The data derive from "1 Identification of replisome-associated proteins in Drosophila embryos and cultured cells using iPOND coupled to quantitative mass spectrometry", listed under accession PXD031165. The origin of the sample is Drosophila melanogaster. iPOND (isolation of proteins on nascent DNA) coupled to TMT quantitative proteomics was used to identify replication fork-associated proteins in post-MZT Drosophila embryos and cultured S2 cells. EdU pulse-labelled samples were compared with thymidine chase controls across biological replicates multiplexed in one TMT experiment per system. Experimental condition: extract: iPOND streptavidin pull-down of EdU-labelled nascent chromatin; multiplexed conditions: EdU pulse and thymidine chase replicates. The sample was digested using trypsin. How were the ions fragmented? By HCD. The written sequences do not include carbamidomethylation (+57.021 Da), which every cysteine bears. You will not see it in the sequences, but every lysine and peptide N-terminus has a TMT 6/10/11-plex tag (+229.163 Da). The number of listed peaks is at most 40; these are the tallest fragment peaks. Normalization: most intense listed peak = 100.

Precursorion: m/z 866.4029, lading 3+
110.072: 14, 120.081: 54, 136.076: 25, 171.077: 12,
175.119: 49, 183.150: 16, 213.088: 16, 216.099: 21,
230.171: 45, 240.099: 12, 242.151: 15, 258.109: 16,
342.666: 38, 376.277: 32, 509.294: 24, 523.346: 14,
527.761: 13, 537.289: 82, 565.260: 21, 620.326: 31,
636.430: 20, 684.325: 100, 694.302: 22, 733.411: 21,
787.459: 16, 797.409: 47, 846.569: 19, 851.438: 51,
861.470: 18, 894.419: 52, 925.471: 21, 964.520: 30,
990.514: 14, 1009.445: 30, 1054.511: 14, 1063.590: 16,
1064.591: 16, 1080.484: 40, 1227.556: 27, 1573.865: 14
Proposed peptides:
  SGYM[+15.9949]LQETSQFADSIEQMMR (99%)
Modifications: oxidation on M4
Chemical formula: C106[13C]4H174N27[15N]O38S3
Cleavages seen: 12 of 19
Protein match: Heat shock protein 83 (Gp93, Q9VAY2)
Taxon: Drosophila melanogaster
Observed mass: 2596.187 Da
Peaks accounted for: 684.325 -> b4, 537.289 -> b3, 120.081 -> immonium F, 894.419 -> y7, 175.119 -> y1, 797.409 -> b5, 230.171 -> intact tag, 1080.484 -> y9, 620.326 -> b4-CH4SO, 1009.445 -> y8, 1227.556 -> y10, 136.076 -> immonium Y, 509.294 -> a3, 694.302 -> y5, 216.099 -> internal SQ, 925.471 -> b6, 733.411 -> b5-CH4SO, 565.260 -> y4, 861.470 -> b6-CH4SO, 258.109 -> internal QE, 242.151 -> internal LQ, 990.514 -> b7-CH4SO, 1054.511 -> b7, 240.099 -> internal QE-H2O